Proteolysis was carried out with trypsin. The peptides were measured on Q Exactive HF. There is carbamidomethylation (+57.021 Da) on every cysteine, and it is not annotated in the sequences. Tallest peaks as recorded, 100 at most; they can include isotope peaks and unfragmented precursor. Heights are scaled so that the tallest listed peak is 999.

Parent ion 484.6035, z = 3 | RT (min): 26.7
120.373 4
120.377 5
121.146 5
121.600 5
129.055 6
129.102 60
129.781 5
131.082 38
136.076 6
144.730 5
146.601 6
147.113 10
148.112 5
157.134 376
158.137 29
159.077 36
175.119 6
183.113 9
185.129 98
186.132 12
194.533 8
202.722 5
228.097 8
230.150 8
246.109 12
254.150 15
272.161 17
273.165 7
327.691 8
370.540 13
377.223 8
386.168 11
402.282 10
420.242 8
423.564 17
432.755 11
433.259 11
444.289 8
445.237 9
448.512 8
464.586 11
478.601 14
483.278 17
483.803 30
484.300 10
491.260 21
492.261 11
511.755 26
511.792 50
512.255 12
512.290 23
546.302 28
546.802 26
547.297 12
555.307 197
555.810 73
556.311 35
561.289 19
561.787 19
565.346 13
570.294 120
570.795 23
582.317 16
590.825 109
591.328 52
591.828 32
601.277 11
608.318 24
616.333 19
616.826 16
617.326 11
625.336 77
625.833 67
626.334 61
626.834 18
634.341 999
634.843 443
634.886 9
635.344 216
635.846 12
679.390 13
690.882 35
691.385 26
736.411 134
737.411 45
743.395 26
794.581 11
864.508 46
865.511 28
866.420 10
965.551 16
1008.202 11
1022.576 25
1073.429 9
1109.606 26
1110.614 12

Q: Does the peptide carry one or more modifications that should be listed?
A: No reportable modification.

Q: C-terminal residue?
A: K = lysine.

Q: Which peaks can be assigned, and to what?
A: 129.102 is y1-H2O; 131.082 is int. SA-CO; 136.076 is Imm-Y; 147.113 is y1; 157.134 is a2; 158.137 is a2 isotope; 159.077 is int. SA; 185.129 is b2; 186.132 is b2 isotope; 228.097 is int. SAS-H2O; 230.150 is int. TK; 246.109 is int. SAS; 254.150 is b3-H2O; 272.161 is b3; 273.165 is b3 isotope; 402.282 is y3; 432.755 is y7++; 433.259 is y7++ isotope; 478.601 is precursor-H2O+++; 511.792 is y9++; 512.290 is y9++ isotope; 546.302 is y10-H2O++; 546.802 is y10-H2O++ isotope; 555.307 is y10++; 555.810 is y10++ isotope; 556.311 is y10++ 2nd isotope; 565.346 is y4; 570.294 is b7-H2O; 582.317 is y11-NH3++; 590.825 is y11++; 591.328 is y11++ isotope; 591.828 is y11++ 2nd isotope; 625.336 is y12-H2O++; 625.833 is y12-H2O++ isotope; 626.334 is y12-H2O++ 2nd isotope; 626.834 is y12-H2O++ 3rd isotope; 634.341 is y12++; 634.843 is y12++ isotope; 635.344 is y12++ 2nd isotope; 635.846 is y12++ 3rd isotope; 679.390 is y5; 690.882 is y13++; 691.385 is y13++ isotope; 736.411 is y6; 737.411 is y6 isotope; 864.508 is y7; 865.511 is y7 isotope; 965.551 is y8; 1022.576 is y9; 1109.606 is y10; 1110.614 is y10 isotope

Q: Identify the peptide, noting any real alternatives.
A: AISASGTKGNYRVK (99%)

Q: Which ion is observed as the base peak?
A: Ion: y12++. m/z: 634.341. Corresponds to the last 12 residues (SASGTKGNYRVK), charge 2+.

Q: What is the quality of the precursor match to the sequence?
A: The error is -0.4 ppm, given a calculated m/z of 484.6037.

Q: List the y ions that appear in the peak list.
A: y1, y3, y4, y5, y6, y7, y8, y9, y10, y11, y12 and y13.